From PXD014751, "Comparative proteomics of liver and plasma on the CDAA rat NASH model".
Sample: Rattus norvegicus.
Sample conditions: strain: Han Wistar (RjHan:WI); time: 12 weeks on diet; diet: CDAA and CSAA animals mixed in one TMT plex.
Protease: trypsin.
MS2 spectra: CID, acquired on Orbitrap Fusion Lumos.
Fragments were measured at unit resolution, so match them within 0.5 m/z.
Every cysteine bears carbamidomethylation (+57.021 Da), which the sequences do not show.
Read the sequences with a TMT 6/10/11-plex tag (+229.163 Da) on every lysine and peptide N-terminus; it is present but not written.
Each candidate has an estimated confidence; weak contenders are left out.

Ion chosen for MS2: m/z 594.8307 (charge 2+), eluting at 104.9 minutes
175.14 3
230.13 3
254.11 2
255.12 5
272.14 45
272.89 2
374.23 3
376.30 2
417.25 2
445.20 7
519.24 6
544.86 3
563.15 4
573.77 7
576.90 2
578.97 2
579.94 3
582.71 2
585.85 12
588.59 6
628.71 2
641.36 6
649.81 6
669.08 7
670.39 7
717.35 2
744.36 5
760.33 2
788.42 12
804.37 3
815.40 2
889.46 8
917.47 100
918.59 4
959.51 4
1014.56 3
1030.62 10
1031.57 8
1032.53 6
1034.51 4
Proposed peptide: GSAPVFEPR
Confidence: 0.99
Lower-ranked matches: none in contention
Modifications: only the fixed ones | Molecular formula: C51[13C]4H86N13[15N]O15 | Monoisotopic mass: 1187.6502 Da | Explained intensity: 68% | Bonds covered: 6 of 8
Ions assigned: 175.14 (y(1)), 272.14 (y(2)), 744.36 (y(6)), 815.40 (y(7)), 374.23 (b(2)), 445.20 (b(3)), 641.36 (b(5)), 788.42 (b(6)), 917.47 (b(7)), 1014.56 (b(8)), 254.11 (y(2)-H2O), 255.12 (y(2)-NH3), 417.25 (a(3)), 889.46 (a(7)), 585.85 (p-H2O²⁺), 918.59 (b(7) 13C)